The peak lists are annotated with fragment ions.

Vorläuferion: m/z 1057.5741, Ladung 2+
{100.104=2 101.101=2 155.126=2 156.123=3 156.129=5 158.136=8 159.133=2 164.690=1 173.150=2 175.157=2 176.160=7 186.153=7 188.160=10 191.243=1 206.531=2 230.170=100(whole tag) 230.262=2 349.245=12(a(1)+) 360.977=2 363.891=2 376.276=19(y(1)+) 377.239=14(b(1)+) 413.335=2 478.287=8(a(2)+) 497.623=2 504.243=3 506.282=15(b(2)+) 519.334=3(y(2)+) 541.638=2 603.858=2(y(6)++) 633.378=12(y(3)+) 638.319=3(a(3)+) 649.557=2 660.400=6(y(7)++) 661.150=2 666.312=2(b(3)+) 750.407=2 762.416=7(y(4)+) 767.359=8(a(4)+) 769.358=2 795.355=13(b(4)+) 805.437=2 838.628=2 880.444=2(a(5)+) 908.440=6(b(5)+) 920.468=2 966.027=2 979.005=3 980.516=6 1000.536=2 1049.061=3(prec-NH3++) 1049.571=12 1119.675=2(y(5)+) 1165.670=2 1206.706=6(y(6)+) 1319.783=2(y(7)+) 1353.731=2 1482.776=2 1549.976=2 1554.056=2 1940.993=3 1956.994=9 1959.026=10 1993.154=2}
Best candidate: (tmt)-FEC(cam)EISK(tmt)ENE(me)K(tmt)
Estimated confidence: 0.90
PTMs: a TMT 6/10/11-plex tag on the N-terminus, carbamidomethylation on C3, a TMT 6/10/11-plex tag on K7, methylation on E10 and a TMT 6/10/11-plex tag on K11
Elemental formula: C84[13C]12H155N18[15N]3O29S
Matched intensity: 64%
Bonds covered: 10 of 10
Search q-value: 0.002
Source protein: Titin (Ttn, A2ASS6)
Location: 14182-14192
Species: Mus musculus
Observed mass: 2113.134 Da

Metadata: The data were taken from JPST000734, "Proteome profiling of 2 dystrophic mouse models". Source species: Mus musculus. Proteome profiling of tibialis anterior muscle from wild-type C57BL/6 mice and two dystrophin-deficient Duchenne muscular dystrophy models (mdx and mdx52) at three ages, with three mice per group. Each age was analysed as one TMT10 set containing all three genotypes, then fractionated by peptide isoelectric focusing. Recorded for this sample: strain: C57BL/6 background; material: tibialis anterior muscle; health: mixed: healthy and Duchenne muscular dystrophy models; multiplexed genotypes: wild type, mdx, mdx52 (3 mice each); fraction: IEF fraction 68. enzyme=trypsin. Tandem mass spectra were obtained on Q Exactive by means of HCD fragmentation.